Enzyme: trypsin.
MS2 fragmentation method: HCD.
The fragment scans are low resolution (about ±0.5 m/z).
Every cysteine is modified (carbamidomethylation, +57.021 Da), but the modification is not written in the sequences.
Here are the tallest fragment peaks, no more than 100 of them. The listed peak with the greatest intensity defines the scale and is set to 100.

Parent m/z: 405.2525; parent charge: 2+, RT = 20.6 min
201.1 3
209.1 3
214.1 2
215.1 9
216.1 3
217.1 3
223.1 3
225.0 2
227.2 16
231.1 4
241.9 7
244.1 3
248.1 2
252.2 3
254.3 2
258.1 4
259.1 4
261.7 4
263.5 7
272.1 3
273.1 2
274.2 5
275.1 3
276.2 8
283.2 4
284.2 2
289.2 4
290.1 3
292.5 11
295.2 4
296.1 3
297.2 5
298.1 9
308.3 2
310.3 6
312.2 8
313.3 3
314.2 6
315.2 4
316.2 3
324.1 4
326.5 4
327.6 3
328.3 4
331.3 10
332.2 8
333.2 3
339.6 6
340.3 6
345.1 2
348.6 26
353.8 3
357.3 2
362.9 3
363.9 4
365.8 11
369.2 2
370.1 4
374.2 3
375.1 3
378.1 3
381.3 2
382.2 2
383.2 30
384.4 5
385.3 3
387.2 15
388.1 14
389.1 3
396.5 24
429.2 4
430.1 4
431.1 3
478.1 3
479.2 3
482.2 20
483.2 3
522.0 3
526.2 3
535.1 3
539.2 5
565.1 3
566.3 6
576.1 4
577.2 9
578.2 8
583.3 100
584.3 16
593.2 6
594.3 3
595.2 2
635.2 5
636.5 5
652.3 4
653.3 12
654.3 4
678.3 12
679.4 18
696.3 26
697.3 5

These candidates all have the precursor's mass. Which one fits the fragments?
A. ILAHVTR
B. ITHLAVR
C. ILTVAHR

Selected: C, ILTVAHR.

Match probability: 99%
Peaks accounted for:
209.1  b_2-H2O
227.2  b_2
312.2  y_2
328.3  b_3
348.6  y_6++
383.2  y_3
384.4  y_3 13C
396.5  parent-H2O++
482.2  y_4
483.2  y_4 13C
583.3  y_5
584.3  y_5 13C
678.3  y_6-H2O
679.4  y_6-NH3
696.3  y_6
697.3  y_6 13C